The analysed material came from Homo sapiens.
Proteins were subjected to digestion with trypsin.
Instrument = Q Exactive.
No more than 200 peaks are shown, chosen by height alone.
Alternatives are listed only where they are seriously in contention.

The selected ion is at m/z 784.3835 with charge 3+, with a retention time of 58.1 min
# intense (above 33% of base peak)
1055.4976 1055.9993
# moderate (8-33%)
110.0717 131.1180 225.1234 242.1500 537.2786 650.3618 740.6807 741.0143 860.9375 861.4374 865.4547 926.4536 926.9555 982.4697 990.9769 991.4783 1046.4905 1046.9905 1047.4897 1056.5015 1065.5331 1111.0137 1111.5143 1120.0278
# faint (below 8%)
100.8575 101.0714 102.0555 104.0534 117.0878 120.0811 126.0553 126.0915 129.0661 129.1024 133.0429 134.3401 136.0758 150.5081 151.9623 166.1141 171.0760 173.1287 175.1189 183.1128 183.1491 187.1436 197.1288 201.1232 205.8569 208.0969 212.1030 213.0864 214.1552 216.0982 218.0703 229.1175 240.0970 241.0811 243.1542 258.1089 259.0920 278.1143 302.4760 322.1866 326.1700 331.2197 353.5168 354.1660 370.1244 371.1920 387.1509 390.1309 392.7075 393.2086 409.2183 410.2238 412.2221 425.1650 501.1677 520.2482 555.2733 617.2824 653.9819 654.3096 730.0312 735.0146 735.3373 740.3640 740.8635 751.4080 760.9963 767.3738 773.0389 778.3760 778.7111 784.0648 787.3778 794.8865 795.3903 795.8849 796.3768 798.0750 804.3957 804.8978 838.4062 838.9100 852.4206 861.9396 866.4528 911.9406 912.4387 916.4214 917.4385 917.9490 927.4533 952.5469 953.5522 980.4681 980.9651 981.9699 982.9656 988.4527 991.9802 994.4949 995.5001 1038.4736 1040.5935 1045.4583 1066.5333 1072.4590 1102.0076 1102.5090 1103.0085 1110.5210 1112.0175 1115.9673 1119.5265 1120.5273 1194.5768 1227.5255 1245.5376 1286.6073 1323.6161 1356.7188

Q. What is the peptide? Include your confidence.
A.
- LQEEMLQREEAENTLQSFR	very strong

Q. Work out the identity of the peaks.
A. 101.0714: Imm-Q; 102.0555: Imm-E; 104.0534: Imm-M; 120.0811: Imm-F; 175.1189: y(1); 214.1552: a(2); 216.0982: int. NT; 225.1234: b(2)-17; 240.0970: int. QE-18; 241.0811: int. EE-18; 242.1500: b(2); 243.1542: b(2) isotope; 258.1089: int. QE; 259.0920: int. EE; 322.1866: y(2); 354.1660: b(3)-17; 371.1920: b(3); 387.1509: int. QEE; 390.1309: int. EEM; 409.2183: y(3); 410.2238: y(3) isotope; 520.2482: y(4)-17; 537.2786: y(4); 650.3618: y(5); 735.3373: b(12)-17^2+; 740.3640: y(12)^2+; 740.8635: y(12)^2+ isotope; 751.4080: y(6); 778.3760: precursor-18^3+; 778.7111: precursor-18^3+ isotope; 795.3903: y(13)-18^2+; 795.8849: y(13)-17^2+; 804.3957: y(13)^2+; 804.8978: y(13)^2+ isotope; 852.4206: y(14)-17^2+; 860.9375: y(14)^2+; 861.4374: y(14)^2+ isotope; 861.9396: y(14)^2+ 2nd isotope; 865.4547: y(7); 866.4528: y(7) isotope; 926.4536: y(15)^2+; 926.9555: y(15)^2+ isotope; 927.4533: y(15)^2+ 2nd isotope; 981.9699: y(16)-18^2+; 982.4697: y(16)-17^2+; 982.9656: y(16)-17^2+ isotope; 990.9769: y(16)^2+; 991.4783: y(16)^2+ isotope; 991.9802: y(16)^2+ 2nd isotope; 994.4949: y(8); 995.5001: y(8) isotope; 1046.4905: y(17)-18^2+; 1046.9905: y(17)-17^2+; 1047.4897: y(17)-17^2+ isotope; 1055.4976: y(17)^2+; 1055.9993: y(17)^2+ isotope; 1056.5015: y(17)^2+ 2nd isotope; 1065.5331: y(9); 1066.5333: y(9) isotope; 1110.5210: y(18)-18^2+; 1111.0137: y(18)-17^2+; 1111.5143: y(18)-17^2+ isotope; 1112.0175: y(18)-17^2+ 2nd isotope; 1119.5265: y(18)^2+; 1120.0278: y(18)^2+ isotope; 1120.5273: y(18)^2+ 2nd isotope; 1194.5768: y(10); 1286.6073: b(10); 1323.6161: y(11)